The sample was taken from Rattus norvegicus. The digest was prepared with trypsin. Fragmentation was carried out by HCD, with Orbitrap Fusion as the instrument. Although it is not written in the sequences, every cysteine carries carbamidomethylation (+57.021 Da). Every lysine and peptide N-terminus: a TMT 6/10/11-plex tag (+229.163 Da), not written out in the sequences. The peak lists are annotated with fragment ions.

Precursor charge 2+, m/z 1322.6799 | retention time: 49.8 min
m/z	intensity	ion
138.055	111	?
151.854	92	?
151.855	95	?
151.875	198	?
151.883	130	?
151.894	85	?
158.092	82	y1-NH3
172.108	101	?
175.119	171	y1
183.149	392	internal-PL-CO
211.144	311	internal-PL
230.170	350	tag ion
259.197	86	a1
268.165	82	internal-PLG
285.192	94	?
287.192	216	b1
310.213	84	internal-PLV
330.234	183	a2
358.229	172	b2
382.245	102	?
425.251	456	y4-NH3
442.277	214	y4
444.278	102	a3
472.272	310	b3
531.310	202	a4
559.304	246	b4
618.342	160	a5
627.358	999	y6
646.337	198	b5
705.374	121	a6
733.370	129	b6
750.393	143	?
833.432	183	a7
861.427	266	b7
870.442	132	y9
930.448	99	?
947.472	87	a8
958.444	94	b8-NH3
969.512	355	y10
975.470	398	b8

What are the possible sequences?
GANSSSQNPLVYLDVGADGQPLGR (prob. 0.99)

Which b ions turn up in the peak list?
b1, b2, b3, b4, b5, b6, b7 and b8.

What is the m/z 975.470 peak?
The peak at m/z 975.470 belongs to b8, i.e. the first 8 residues (GANSSSQN), charge 1+.